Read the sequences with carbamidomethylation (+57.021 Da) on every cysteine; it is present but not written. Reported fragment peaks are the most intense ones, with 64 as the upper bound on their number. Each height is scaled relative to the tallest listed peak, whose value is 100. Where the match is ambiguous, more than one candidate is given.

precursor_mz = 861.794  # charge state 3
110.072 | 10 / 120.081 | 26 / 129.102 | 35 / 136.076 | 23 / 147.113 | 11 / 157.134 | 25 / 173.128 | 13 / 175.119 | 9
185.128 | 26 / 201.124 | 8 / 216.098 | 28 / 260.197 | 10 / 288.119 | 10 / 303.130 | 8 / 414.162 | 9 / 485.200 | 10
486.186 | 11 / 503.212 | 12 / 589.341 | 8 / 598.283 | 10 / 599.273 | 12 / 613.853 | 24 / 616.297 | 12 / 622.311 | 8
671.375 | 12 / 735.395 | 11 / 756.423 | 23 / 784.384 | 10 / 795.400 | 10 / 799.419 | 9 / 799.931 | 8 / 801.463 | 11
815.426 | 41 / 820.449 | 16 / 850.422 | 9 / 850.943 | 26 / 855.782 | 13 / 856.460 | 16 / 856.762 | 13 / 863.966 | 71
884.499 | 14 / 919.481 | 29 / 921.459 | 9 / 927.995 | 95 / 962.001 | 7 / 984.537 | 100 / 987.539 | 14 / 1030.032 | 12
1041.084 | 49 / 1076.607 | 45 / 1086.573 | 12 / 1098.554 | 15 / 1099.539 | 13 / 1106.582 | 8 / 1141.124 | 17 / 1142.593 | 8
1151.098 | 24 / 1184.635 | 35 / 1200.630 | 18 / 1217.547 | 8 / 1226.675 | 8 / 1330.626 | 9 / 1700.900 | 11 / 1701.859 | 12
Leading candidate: TNSEALLQSQGIDGEGVVLFRPPR (prob. 0.99)
PTMs: none
Chemical formula: C112H183N33O37
Bonds covered: 12 of 23
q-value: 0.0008
Observed mass: 2582.360 Da
Peptide ends: one end was not made by the enzyme
Residues whose order the peaks leave open: T1-N2, G11-I12, G14-P23
Assignments:
- immonium F, 120.08
- int. AL-CO, 157.13
- y1, 175.12
- int. AL, 185.13
- b2, 216.10
- int. SEA, 288.12
- b3, 303.13
- b4-H2O, 414.16
- b5-H2O, 485.20
- b5-NH3, 486.19
- b5, 503.21
- b6-H2O, 598.28
- b6-NH3, 599.27
- y11^2, 613.85
- b6, 616.30
- y12^2, 671.38
- y14^2, 756.42
- y15^2, 820.45
- precursor-H2O^3, 855.78
- y16^2, 863.97
- y17-NH3^2, 919.48
- y17^2, 928.00
- y18^2, 984.54
- y19^2, 1041.08
- y20^2, 1076.61
- y21^2, 1141.12
- y22^2, 1184.64

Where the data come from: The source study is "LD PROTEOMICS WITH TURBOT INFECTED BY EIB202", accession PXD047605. Material from Scophthalmus maximus was analysed. The protein sample was treated with trypsin for digestion. MS instrument: Q Exactive HF | fragmentation: HCD.